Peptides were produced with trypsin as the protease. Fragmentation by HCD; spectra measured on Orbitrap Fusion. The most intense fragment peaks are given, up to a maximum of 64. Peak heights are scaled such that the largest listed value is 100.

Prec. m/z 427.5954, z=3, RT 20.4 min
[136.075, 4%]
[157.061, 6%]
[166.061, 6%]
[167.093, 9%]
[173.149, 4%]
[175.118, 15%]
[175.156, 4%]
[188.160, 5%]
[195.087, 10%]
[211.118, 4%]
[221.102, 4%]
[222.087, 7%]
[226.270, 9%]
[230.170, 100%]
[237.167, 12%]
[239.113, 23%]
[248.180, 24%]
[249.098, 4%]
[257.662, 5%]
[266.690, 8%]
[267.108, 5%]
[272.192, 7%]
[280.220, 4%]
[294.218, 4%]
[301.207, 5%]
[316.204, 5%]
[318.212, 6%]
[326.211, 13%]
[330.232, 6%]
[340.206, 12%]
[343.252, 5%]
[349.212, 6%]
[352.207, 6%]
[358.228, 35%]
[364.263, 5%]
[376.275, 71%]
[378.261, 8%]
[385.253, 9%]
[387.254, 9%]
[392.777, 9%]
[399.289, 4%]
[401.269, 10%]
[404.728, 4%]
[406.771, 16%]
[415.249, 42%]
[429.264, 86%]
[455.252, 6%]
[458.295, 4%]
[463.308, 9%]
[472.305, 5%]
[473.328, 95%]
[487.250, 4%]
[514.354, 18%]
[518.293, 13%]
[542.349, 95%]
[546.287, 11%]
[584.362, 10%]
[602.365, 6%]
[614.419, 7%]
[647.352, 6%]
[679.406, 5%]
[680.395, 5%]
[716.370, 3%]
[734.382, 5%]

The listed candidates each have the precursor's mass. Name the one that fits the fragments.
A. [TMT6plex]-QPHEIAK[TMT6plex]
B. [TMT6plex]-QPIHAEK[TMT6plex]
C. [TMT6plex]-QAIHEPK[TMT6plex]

Answer: C, [TMT6plex]-QAIHEPK[TMT6plex]. The number of matched b and y ions is 2 for A, 2 for B and 10 for C.

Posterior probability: 0.99
Assignments: 230.17 [intact tag], 237.17 [y2(2+)], 239.11 [int(HE-CO)], 249.10 [int(HE-H2O)], 267.11 [int(HE)], 330.23 [a1], 340.21 [b4(2+)], 358.23 [b1], 376.28 [y1], 401.27 [a2], 404.73 [b5(2+)], 429.26 [b2], 473.33 [y2], 514.35 [a3], 542.35 [b3], 584.36 [y3-H2O], 602.37 [y3], 679.41 [b4]